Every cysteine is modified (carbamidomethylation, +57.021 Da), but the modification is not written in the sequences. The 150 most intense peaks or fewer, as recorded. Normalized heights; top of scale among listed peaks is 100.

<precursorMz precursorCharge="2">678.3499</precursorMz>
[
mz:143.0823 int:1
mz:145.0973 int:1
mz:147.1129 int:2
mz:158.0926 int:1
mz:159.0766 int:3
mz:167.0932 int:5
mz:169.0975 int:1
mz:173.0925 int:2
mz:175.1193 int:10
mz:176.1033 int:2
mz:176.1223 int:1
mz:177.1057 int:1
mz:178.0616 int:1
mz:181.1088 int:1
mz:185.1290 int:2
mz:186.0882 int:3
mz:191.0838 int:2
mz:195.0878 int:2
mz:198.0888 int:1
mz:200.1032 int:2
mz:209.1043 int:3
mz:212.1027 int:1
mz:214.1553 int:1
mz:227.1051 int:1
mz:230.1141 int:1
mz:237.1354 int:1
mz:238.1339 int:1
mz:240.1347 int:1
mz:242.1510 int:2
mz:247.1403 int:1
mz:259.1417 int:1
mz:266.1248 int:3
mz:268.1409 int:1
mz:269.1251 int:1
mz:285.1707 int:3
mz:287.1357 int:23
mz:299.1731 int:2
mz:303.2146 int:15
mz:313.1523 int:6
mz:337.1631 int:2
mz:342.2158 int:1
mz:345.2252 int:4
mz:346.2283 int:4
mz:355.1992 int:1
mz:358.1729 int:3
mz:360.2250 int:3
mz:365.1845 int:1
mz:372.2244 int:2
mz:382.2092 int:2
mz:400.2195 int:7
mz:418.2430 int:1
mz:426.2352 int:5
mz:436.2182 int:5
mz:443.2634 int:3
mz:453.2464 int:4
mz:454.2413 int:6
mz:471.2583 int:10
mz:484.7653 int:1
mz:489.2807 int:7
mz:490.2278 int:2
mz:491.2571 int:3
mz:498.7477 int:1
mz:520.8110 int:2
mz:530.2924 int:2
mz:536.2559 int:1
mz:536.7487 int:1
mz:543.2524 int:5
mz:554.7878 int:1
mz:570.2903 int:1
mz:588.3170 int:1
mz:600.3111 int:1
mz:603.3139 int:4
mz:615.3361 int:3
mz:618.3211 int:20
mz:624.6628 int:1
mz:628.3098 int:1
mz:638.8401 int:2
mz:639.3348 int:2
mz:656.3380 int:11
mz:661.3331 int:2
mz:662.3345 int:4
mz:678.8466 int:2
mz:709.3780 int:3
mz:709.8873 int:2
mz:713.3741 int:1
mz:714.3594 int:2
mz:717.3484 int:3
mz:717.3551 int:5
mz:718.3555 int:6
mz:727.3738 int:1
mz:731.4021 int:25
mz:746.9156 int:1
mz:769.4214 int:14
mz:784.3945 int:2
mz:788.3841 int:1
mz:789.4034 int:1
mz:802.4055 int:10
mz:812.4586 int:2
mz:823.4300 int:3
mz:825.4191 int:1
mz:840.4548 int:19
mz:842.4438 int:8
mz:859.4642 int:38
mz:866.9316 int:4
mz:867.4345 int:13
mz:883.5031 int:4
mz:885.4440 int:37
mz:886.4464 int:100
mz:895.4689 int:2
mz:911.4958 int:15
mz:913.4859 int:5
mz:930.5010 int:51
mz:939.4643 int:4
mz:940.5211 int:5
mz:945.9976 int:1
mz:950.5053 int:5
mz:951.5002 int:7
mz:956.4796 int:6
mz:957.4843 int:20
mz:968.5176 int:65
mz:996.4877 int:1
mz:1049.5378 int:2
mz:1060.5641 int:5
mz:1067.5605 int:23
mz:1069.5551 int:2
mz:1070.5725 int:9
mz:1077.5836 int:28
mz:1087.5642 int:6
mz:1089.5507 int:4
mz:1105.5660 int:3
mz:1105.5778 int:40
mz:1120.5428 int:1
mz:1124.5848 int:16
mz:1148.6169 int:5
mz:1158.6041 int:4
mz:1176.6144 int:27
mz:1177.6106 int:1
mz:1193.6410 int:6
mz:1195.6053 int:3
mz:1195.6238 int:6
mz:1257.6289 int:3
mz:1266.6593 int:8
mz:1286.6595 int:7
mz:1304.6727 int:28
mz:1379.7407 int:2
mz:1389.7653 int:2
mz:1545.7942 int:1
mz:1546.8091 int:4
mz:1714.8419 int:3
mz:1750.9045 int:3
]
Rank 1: TGQLAPAPETGTGR
Chance of being right: 90%
Alternatives: none
Mods: none; Molecular formula: C56H94N18O21; Calculated monoisotopic mass: 1354.6841 Da; Precursor mass error: +0.9 ppm; Intensity explained: 14%; Bonds covered: 8 of 13; Source protein: Actinorhodin polyketide putative beta-ketoacyl synthase 2 (SRIMR7_02400, A0ABY3YSM7); Species: Streptomyces rimosus; Measured neutral mass: 1354.685 Da; Stretches of unproven order: T1-G2, P8-E9, T10-G13
Annotated peaks:
y(1)-NH3: 158.0926
b(2): 159.0766
y(1): 175.1193
y(1) M+1: 176.1223
a(3): 259.1417
b(3)-H2O: 269.1251
b(3): 287.1357
a(4): 372.2244
b(4)-H2O: 382.2092
b(4): 400.2195
a(5): 443.2634
b(5)-H2O: 453.2464
b(5): 471.2583
y(5): 491.2571
y(7): 717.3551
y(8): 788.3841
y(9)-H2O: 867.4345
y(9): 885.4440
y(10): 956.4796
y(11): 1069.5551

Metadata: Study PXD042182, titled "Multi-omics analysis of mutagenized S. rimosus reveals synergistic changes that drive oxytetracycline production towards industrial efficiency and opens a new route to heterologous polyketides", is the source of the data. The sample was prepared from Streptomyces rimosus subsp. rimosus. The protease used was trypsin. The instrument in this experiment was Q Exactive HF. Fragment m/z values are singly charged equivalents where a charge could be assigned, and as recorded otherwise.